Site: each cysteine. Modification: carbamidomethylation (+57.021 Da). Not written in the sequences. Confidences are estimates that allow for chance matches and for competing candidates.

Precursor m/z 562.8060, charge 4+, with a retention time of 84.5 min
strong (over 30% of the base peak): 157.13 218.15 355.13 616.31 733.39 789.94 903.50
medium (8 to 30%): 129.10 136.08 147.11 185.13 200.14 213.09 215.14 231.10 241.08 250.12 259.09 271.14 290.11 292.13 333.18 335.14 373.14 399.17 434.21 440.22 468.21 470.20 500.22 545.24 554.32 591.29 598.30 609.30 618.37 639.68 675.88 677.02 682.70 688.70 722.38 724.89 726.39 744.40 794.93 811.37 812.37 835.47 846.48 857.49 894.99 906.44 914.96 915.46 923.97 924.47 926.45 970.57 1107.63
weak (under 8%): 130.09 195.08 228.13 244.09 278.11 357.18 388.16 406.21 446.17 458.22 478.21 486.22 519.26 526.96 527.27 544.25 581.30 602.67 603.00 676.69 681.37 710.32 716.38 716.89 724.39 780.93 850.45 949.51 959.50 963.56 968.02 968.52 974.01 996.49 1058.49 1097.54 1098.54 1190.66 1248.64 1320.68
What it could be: {"AIEENLLDDKHLLKPWDAK": "99%"}
PTMs: none | Calculated mass: 2247.1899 Da | Error: +2.2 ppm | Intensity explained: 64% | Backbone bonds with an ion: 18 of 18 | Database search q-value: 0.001 | Protein: CREB-regulated transcription coactivator 2 (CRTC2, Q53ET0) | Protein positions: 215-233 | Protein's organism: Homo sapiens | Cleavage: one end was not made by the enzyme
Peaks accounted for:
- 147.11: y_1
- 218.15: y_2
- 333.18: y_3
- 519.26: y_4
- 616.31: y_5
- 744.40: y_6
- 857.49: y_7
- 970.57: y_8
- 1107.63: y_9
- 554.32: y_9++
- 618.37: y_10++
- 675.88: y_11++
- 733.39: y_12++
- 789.94: y_13++
- 526.96: y_13+++
- 846.48: y_14++
- 903.50: y_15++
- 602.67: y_15+++
- 968.02: y_16++
- 688.70: y_17+++
- 726.39: y_18+++
- 185.13: b_2
- 129.10: y_1-H2O
- 130.09: y_1-NH3
- 200.14: y_2-H2O
- 598.30: y_5-H2O
- 724.39: y_12-H2O++
- 780.93: y_13-H2O++
- 894.99: y_15-NH3++
- 949.51: b_16-H2O++
- 157.13: a_2
- 228.13: int NL
- 231.10: int EE-CO
- 241.08: int EE-H2O
- 244.09: int EN
- 259.09: int EE
- 355.13: int EEN-H2O
- 357.18: int ENL
- 373.14: int EEN
- 399.17: int PWD
- 470.20: int PWDA
- 486.22: int IEEN
- 603.00: y_15+++ 13C
- 724.89: y_12-H2O++ 13C
- 968.52: y_16++ 13C

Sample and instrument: Source organism: Homo sapiens. The study sought interaction partners and phosphorylation sites of CRTC2 after DNA damage. CRTC2 pull-down with Dynabeads from irradiated cells; reduction, alkylation, overnight trypsin digestion; EASY-nLC 1200 C18 nano-LC, 130 min gradient; Orbitrap Eclipse, data-dependent acquisition, MS1 60,000 and MS2 15,000 resolution. Experimental condition: strain: HCCLM3; material: cells; treatment: ionizing irradiation; extract: CRTC2 pull-down, tryptic digest. Proteins were digested with trypsin. The spectra come from Orbitrap Eclipse, and fragmentation was by HCD.